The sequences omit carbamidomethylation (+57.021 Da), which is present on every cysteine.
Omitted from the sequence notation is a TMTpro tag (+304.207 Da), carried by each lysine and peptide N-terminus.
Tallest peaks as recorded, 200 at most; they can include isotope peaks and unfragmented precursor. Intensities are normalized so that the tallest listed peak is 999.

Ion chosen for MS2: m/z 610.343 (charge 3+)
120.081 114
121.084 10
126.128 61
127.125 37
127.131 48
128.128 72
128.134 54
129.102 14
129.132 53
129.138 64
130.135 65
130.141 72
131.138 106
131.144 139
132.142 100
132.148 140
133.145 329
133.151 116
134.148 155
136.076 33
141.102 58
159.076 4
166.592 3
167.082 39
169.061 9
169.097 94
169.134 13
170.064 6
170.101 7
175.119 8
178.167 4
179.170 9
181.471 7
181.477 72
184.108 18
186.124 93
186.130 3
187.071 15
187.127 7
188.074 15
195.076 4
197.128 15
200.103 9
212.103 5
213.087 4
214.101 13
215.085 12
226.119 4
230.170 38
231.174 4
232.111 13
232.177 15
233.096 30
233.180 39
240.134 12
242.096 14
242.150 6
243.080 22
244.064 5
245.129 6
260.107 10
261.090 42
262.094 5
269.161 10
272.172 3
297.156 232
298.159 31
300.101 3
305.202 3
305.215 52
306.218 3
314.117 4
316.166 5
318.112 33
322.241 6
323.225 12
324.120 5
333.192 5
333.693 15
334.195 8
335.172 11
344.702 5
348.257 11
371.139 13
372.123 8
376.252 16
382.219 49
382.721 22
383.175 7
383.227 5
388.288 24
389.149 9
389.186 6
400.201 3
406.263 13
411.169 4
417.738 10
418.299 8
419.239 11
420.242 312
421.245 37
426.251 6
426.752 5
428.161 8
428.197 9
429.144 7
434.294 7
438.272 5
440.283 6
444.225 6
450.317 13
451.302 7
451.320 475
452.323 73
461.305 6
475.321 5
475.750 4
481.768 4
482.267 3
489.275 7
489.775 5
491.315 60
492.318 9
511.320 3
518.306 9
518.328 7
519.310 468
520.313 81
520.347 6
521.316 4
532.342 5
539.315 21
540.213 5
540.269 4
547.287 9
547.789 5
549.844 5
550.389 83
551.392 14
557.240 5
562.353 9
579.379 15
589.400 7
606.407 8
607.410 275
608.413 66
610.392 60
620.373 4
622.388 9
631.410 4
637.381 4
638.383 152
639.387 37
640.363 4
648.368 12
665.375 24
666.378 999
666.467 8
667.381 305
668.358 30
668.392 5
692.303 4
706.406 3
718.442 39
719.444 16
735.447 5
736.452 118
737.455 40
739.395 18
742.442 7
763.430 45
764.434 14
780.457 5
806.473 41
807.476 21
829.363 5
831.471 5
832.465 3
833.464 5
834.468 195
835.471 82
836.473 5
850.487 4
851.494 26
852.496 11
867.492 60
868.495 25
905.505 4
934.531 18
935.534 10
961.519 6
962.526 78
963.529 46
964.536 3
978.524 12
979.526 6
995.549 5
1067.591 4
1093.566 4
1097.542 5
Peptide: DVFPAQMEGVK [99%]
Cleavages seen: 10 of 10
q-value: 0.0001
Observed mass: 1828.007 Da
Residues whose order the peaks leave open: none
Annotation: 666.378 (b3) | 451.320 (y1) | 519.310 (b2) | 133.145 (reporter ion) | 420.242 (b1) | 667.381 (b3 isotope) | 607.410 (y3) | 297.156 (internal PAQ) | 834.468 (b5) | 134.148 (reporter ion) | 638.383 (a3) | 132.148 (reporter ion) | 131.144 (reporter ion) | 736.452 (y4) | 133.151 (reporter ion) | 120.081 (immonium F) | 131.138 (reporter ion) | 132.142 (reporter ion) | 169.097 (internal PA) | 550.389 (y2) | 835.471 (b5 isotope) | 520.313 (b2 isotope) | 962.526 (b6) | 452.323 (y1 isotope) | 130.141 (reporter ion) | 128.128 (reporter ion) | 608.413 (y3 isotope) | 130.135 (reporter ion) | 129.138 (reporter ion) | 126.128 (reporter ion) | 491.315 (a2) | 867.492 (y5) | 141.102 (internal PA-CO) | 128.134 (reporter ion) | 129.132 (reporter ion) | 305.215 (cleaved tag) | 127.131 (reporter ion) | 963.529 (b6 isotope) | 763.430 (b4) | 261.090 (internal ME) | 806.473 (a5) | 737.455 (y4 isotope) | 718.442 (y4-H2O) | 127.125 (reporter ion) | 421.245 (b1 isotope) | 639.387 (a3 isotope) | 318.112 (internal MEG) | 298.159 (internal PAQ isotope) | 233.096 (internal ME-CO) | 868.495 (y5 isotope) | 243.080 (internal ME-H2O) | 807.476 (a5 isotope) | 934.531 (a6) | 719.444 (y4-H2O isotope) | 187.071 (internal EG) | 551.392 (y2 isotope) | 764.434 (b4 isotope) | 371.139 (internal QME-H2O) | 232.111 (internal QM-CO) | 648.368 (b3-H2O) | 978.524 (y6-NH3) | 260.107 (internal QM) | 121.084 (immonium F isotope) | 935.534 (a6 isotope) | 200.103 (internal AQ) | 389.149 (internal QME) | 169.061 (internal EG-H2O) | 492.318 (a2 isotope) | 428.197 (internal PAQM) | 489.275 (y6-H2O 2+) | 589.400 (y3-H2O) | 434.294 (y1-NH3) | 170.101 (internal PA isotope) | 979.526 (y6-NH3 isotope) | 245.129 (internal FP) | 444.225 (internal FPAQ) | 262.094 (internal ME isotope) | 489.775 (y6-H2O 2+ isotope) | 836.473 (b5 2nd isotope) | 995.549 (y6) | 557.240 (internal PAQME) | 316.166 (internal FPA) | 1093.566 (b7) | 521.316 (b2 2nd isotope) | 159.076 (internal EG-CO) | 306.218 (cleaved tag isotope) | 300.101 (internal MEG-H2O) | 964.536 (b6 2nd isotope)
Likely co-fragmented peptide: AYEAQTEPVLQYYQK [z=4] - 539.315 (b2) | 579.379 (y2) | 668.358 (b3) | 739.395 (b4) | 742.442 (y3) | 905.505 (y4) | 1097.542 (b7)

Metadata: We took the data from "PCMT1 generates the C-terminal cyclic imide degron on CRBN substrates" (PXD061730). The study's record names Homo sapiens and Mus musculus. Recorded for this sample: run type: fraction series; material: hippocampus; tmt channels: wild type and Crbn knockout mice (4 each); fraction: 7. The peptides come from proteins digested with trypsin. Fragmentation by HCD; spectra measured on Orbitrap Eclipse.